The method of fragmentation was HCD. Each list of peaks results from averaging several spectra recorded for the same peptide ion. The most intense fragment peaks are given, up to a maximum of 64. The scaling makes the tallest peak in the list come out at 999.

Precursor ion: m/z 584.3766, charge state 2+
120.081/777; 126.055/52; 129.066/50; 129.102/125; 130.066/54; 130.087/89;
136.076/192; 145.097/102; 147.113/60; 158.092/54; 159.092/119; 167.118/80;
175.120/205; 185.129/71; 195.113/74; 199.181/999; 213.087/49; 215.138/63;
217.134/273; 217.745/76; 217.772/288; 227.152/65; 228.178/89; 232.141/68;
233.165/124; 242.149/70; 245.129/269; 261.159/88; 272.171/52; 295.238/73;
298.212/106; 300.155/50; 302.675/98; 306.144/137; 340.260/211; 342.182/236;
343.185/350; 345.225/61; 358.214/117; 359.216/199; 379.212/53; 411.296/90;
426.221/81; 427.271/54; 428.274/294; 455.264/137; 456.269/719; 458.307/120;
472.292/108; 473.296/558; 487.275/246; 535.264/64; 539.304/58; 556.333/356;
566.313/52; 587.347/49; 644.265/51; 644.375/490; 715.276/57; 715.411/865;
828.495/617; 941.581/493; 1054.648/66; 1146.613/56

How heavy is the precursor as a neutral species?
1166.739 Da, calculated as (m/z − 1.00728) × 2.

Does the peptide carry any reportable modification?
None.

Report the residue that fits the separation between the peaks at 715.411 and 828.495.
The two peaks differ by 113.084; this matches leucine or isoleucine (L/I), residue mass 113.084.

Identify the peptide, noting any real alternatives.
ILLLAGELIGR
Confidence in the match: confident

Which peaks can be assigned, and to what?
- 158.092: y1-17
- 175.120: y1
- 199.181: a2
- 232.141: y2
- 242.149: int LAG
- 298.212: int LLA
- 300.155: int GEL
- 340.260: b3
- 345.225: y3
- 411.296: int LLLA
- 458.307: y4
- 587.347: y5
- 644.375: y6
- 715.411: y7
- 828.495: y8
- 941.581: y9

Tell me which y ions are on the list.
y1, y2, y3, y4, y5, y6, y7, y8 and y9.

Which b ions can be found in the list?
b3.

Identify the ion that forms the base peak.
Ion a2 is the peak at m/z 199.181: the first 2 residues (IL), charge 1+, minus CO.